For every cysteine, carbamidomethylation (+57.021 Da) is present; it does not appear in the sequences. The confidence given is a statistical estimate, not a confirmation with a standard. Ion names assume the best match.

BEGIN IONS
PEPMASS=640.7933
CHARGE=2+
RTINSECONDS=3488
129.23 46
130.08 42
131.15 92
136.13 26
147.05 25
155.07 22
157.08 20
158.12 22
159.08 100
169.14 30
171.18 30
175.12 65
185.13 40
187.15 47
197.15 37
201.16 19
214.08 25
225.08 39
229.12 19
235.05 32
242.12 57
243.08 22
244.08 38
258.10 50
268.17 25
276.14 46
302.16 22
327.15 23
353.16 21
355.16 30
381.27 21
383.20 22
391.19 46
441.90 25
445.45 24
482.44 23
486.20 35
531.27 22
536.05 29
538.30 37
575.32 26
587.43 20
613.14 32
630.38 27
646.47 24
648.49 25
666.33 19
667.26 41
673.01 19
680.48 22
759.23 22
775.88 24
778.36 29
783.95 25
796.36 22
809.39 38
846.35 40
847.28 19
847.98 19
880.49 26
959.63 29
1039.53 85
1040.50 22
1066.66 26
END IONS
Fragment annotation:
- 159.08: immonium W
- 1039.53: y8
- 242.12: b2
- 276.14: y2
- 391.19: y3
- 667.26: y5
- 225.08: b2-NH3
- 538.30: y4
- 778.36: y6-H2O
- 214.08: a2
- 147.05: y1
- 796.36: y6
- 1040.50: y8 iso1
Candidate peptides:
- LQGWEEFDEK | 99%
Calculated monoisotopic mass: 1279.5721 Da
Error: -0.0 ppm
Matched intensity: 28%
Backbone bonds with an ion: 7 of 9
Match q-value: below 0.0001
From protein: Cyclopropane-fatty-acyl-phospholipid synthase 1 (MSMEG_1350, A0QS49)
Location: 119-128
Species: Mycolicibacterium smegmatis
Residues the ladder does not order: L1-Q2, G3-W4

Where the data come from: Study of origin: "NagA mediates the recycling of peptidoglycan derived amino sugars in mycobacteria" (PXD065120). The sample analysed here came from Mycolicibacterium smegmatis. Sample details: material: whole cells; medium: Middlebrook 7H9; time: mid-exponential phase (OD600 0.8); genotype: wild type. Protein cleavage by trypsin. The instrument used was Orbitrap Fusion. Fragment masses are of low resolution, good to about 0.5 m/z.